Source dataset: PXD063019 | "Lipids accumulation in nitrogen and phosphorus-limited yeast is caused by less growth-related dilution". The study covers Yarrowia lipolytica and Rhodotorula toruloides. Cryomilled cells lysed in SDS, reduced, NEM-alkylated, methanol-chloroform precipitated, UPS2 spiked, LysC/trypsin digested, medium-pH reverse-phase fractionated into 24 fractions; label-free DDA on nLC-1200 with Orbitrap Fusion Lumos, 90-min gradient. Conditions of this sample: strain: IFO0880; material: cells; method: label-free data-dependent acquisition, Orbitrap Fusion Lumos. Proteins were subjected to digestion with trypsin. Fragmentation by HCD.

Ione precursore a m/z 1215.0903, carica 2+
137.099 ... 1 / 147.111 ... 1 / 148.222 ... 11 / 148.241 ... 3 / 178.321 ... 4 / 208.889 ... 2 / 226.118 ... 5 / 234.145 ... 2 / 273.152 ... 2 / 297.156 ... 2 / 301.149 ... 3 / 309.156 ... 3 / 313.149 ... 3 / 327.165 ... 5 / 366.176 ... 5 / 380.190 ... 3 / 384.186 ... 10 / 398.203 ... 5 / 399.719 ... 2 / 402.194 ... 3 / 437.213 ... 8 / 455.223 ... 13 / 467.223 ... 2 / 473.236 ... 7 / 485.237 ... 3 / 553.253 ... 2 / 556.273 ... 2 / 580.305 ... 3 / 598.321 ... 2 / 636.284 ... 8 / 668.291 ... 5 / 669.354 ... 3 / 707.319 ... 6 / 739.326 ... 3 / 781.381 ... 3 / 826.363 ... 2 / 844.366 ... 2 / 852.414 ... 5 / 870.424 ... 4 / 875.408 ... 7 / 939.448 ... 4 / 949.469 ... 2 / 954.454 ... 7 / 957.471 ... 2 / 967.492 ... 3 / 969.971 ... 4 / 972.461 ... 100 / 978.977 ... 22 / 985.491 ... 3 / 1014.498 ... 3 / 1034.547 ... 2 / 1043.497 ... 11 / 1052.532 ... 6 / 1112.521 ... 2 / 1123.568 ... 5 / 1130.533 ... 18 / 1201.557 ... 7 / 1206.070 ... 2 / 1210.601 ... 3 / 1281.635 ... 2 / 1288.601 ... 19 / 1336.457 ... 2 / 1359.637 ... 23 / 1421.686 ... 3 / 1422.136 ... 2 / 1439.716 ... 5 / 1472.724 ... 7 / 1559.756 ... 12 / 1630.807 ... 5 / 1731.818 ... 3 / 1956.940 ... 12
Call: SAAATAPQTASIASASAPPAASEDASK [99%]
Formula: C100H165N29O41; Theoretical neutral mass: 2428.1718 Da; Mass error: -2.4 ppm; Share of listed intensity explained: 82%; Backbone bonds with an ion: 18 of 26; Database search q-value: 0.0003; Protein match: Maintenance of telomere capping protein 1 (FGENESH: predicted gene_8.230, A0A0K3CFL7); Residues: 181-207; Organism: Rhodotorula toruloides; Neutral mass: 2428.166 Da; Order not fixed by the main ion series: S1-A4, P7-Q8, P19-A20, S22-A25
Identified fragments: y_1 +K (147.111) | y_2 +S (234.145) | y_6 (636.284) | y_7 +A (707.319) | y_9 +PA (875.408) | y_10 +P (972.461) | y_11 +A (1043.497) | y_12 +S (1130.533) | y_13 +A (1201.557) | y_14 +S (1288.601) | y_15 +A (1359.637) | y_16 +I (1472.724) | y_17 +S (1559.756) | y_18 +A (1630.807) | y_19 +T (1731.818) | y_21 +PQ (1956.940) | y_21++ (978.977) | y_22++ +A (1014.498) | b_4 (301.149) | b_5 +T (402.194) | b_6 +A (473.236) | b_10 (870.424) | b_11 +S (957.471) | y_10-H2O (954.454) | y_12-H2O (1112.521) | y_21-H2O++ (969.971) | b_5-H2O (384.186) | b_6-H2O (455.223) | b_9-H2O (781.381) | b_10-H2O (852.414) | b_11-H2O (939.448) | b_12-H2O (1052.532) | b_13-H2O (1123.568) | b_14-H2O (1210.601) | b_15-H2O (1281.635) | b_17-H2O (1439.716) | prec-H2O++ (1206.070) | internal PQ (226.118) | internal APQ (297.156) | internal PQT-H2O (309.156) | internal PQT (327.165) | internal TAPQ (398.203) | internal PQTAS (485.237) | internal PQTASI (598.321)